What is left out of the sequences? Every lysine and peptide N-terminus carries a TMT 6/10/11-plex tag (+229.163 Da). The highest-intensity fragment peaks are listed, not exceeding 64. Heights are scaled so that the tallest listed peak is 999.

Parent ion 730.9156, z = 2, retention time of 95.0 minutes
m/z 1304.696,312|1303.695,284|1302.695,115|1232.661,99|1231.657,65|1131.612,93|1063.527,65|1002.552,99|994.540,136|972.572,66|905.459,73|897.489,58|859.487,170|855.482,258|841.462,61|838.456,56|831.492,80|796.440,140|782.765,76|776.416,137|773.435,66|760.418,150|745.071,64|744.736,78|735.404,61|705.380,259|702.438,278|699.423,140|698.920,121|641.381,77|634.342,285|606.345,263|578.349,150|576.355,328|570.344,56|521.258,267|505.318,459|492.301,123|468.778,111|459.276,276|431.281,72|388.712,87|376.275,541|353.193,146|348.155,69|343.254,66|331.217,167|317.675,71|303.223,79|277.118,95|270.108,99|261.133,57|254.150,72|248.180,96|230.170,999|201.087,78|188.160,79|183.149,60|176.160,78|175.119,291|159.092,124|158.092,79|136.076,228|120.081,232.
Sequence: TQFPGVLAGWR
Estimated confidence: 99%
Elemental formula: C66[13C]4H106N17[15N]O16
Matched intensity: 37%
Cleavages seen: 7 of 10
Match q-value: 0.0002
Protein: RE15719p (Gli, Q7YU32)
Position in protein: 107-117
Protein's organism: Drosophila melanogaster
Stretches of unproven order: P4-G5, A8-W10
Peak assignments: 230.170 is cleaved tag, 175.119 is y1, 459.276 is b2, 606.345 is b3, 855.482 is y8, 120.081 is imm F, 859.487 is b6, 331.217 is b1, 760.418 is b5, 578.349 is a3, 159.092 is imm W, 1002.552 is y9, 831.492 is a6, 158.092 is y1-NH3, 303.223 is a1, 254.150 is int. PGV, 431.281 is a2, 972.572 is b7, 838.456 is y8-NH3

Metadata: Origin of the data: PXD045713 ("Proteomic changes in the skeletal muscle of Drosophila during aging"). The sample was sourced from Drosophila melanogaster. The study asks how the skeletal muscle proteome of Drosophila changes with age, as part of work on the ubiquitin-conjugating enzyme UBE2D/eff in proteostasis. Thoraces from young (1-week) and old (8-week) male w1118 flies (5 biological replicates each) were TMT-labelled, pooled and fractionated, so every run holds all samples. Conditions of this sample: run type: fraction series; strain: w1118; material: thorax (skeletal muscle), male; mixed conditions: age 1 week and 8 weeks; fraction: 10. Proteins were subjected to digestion with trypsin. Acquisition details: instrument Orbitrap Fusion, fragmentation HCD.